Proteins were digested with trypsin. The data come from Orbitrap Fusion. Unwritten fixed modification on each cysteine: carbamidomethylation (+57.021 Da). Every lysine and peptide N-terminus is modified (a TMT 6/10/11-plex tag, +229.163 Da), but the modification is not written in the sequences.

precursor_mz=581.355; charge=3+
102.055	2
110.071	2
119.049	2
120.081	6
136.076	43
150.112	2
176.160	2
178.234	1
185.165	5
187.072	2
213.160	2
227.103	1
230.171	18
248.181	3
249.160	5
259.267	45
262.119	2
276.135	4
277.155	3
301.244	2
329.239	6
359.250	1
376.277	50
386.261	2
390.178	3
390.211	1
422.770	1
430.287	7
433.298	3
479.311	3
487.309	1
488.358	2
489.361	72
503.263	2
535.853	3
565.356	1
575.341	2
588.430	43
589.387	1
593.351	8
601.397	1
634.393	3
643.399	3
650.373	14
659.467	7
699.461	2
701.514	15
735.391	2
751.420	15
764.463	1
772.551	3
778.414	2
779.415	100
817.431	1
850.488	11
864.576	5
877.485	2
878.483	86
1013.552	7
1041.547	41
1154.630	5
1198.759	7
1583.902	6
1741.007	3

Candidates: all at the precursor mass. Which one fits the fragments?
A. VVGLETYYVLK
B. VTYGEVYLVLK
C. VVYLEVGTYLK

B fits best.

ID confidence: very strong, 99%
Peak assignments: 779.42 (b5), 878.48 (b6), 489.36 (y2), 376.28 (y1), 588.43 (y3), 136.08 (imm Y), 1041.55 (b7), 230.17 (tag ion), 701.51 (y4), 751.42 (a5), 650.37 (b4), 850.49 (a6), 593.35 (b3), 1013.55 (a7), 430.29 (b2), 329.24 (b1), 864.58 (y5), 1154.63 (b8), 185.17 (int(LV-CO)), 249.16 (int(YL-CO)), 277.16 (int(YL)), 301.24 (a1), 187.07 (int(GE)), 102.06 (imm E), 213.16 (int(LV)), 565.36 (a3), 359.25 (y1-NH3)